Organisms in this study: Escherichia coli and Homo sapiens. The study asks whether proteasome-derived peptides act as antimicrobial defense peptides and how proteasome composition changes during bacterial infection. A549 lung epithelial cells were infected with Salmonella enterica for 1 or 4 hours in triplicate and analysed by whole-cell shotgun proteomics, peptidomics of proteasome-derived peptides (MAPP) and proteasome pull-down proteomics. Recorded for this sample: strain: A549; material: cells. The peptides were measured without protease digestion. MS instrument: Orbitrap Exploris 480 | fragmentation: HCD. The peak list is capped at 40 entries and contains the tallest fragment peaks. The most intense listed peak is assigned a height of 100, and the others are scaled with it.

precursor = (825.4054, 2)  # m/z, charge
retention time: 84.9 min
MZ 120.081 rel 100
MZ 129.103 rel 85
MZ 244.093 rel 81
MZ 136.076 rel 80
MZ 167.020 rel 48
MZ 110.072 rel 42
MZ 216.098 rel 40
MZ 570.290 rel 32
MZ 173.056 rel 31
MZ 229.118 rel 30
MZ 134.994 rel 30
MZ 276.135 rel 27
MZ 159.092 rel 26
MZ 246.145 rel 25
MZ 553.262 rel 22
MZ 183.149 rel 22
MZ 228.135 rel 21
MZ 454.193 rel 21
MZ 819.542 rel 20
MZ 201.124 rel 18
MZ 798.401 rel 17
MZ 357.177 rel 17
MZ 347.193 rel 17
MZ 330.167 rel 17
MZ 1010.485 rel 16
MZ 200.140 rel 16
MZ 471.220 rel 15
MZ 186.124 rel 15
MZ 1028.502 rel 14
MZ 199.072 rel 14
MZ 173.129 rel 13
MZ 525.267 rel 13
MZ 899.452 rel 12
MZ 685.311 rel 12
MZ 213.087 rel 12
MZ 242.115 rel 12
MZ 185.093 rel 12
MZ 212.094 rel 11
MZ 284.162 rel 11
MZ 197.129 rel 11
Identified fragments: 120.081 [imm. F], 244.093 [b3], 216.098 [a3], 570.290 [b6], 173.056 [b2], 229.118 [y2-NH3], 276.135 [int. FQ], 246.145 [y2], 553.262 [b6-NH3], 228.135 [y2-H2O], 454.193 [b5-NH3], 798.401 [b8], 357.177 [b4], 347.193 [y3], 330.167 [y3-NH3], 1010.485 [b10-H2O], 471.220 [b5], 899.452 [b9], 685.311 [b7]
Candidate sequences:
1. DGALNVDLTEFQTNL: very strong
PTMs: none
Molecular formula: C71H112N18O27
Calculated mass: 1648.7944 Da
Precursor mass error: +1.1 ppm
Bond coverage: 10 of 14
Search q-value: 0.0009